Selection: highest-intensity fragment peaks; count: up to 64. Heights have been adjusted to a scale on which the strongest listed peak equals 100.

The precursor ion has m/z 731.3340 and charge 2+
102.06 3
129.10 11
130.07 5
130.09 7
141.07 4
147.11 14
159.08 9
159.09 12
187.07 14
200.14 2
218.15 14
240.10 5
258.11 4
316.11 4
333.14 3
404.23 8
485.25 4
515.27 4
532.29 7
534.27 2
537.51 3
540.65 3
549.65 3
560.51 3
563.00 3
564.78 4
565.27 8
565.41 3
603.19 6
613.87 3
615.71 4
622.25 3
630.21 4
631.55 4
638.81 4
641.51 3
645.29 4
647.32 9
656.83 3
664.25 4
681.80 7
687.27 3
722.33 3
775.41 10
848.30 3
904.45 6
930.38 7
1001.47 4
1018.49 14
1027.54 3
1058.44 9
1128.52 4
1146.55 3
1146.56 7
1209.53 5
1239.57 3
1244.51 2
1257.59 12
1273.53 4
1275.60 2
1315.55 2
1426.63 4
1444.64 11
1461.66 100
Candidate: GEEQNEKDQWAK, confident
Monoisotopic mass: 1460.6532 Da; Share of listed intensity explained: 72%; Cleavages seen: 10 of 11; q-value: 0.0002; Organism: Trypanosoma brucei; Neutral mass: 1460.653 Da; Order not fixed by the main ion series: G1-E2
Identified fragments: 102.06 Imm-E | 129.10 y1-H2O | 130.09 y1-NH3 | 147.11 y1 | 159.08 a2 | 159.09 Imm-W | 187.07 b2 | 200.14 y2-H2O | 218.15 y2 | 240.10 int EQ-H2O | 258.11 int EQ | 316.11 b3 | 404.23 y3 | 515.27 y4-NH3 | 532.29 y4 | 564.78 y9-H2O++ | 565.27 y9-NH3++ | 647.32 y5 | 687.27 b6 | 722.33 prec-H2O++ | 775.41 y6 | 904.45 y7 | 930.38 b8 | 1001.47 y8-NH3 | 1018.49 y8 | 1058.44 b9 | 1146.56 y9 | 1244.51 b10 | 1257.59 y10-H2O | 1275.60 y10 | 1315.55 b11 | 1461.66 prec

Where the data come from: In terms of species, the sample is from Trypanosoma brucei. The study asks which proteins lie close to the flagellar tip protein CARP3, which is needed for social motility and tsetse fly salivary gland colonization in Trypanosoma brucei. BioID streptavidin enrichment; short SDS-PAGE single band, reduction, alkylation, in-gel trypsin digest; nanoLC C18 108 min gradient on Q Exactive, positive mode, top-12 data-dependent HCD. Sample details: material: cells; time: bloodstream form. Cleaved with trypsin. For these measurements the instrument was Q Exactive. Where isotope peaks gave a fragment's charge, it was converted to its singly charged m/z.